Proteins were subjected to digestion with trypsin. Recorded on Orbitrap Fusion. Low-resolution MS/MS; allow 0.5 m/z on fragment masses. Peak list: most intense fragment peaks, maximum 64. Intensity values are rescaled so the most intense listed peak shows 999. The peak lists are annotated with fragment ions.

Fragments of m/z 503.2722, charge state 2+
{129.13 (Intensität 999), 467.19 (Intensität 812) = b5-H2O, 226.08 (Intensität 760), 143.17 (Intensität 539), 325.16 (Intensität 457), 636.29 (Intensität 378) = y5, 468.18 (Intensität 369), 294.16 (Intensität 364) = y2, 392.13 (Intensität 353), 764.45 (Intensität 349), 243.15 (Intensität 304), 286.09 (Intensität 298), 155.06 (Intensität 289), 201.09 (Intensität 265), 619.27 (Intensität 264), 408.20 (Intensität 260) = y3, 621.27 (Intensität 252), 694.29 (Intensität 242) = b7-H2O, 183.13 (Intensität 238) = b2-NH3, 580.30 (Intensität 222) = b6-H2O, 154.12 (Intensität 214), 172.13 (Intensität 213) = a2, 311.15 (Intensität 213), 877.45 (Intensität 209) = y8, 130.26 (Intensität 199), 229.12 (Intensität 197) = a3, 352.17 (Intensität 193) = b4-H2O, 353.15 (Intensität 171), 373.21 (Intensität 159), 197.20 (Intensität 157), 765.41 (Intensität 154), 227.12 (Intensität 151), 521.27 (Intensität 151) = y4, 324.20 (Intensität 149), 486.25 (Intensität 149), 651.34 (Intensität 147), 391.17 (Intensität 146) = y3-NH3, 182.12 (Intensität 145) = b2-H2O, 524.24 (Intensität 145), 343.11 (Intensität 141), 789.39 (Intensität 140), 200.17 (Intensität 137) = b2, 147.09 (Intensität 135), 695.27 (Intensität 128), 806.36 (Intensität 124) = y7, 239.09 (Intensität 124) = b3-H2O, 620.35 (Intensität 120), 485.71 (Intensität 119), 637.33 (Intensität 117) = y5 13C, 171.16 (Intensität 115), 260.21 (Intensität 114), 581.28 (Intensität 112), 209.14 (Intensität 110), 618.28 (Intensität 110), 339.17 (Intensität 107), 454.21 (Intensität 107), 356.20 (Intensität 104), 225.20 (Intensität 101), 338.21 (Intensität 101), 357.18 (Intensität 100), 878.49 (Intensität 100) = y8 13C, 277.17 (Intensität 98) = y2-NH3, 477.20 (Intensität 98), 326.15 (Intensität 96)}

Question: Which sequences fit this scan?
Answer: QAGIDLNKF
Chance of being right: 0.99

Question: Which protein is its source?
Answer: Large ribosomal subunit protein bL28 (rpmB, Q10X90), residues 70 to 78.

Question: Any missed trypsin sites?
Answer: Uncut after K8; total 1.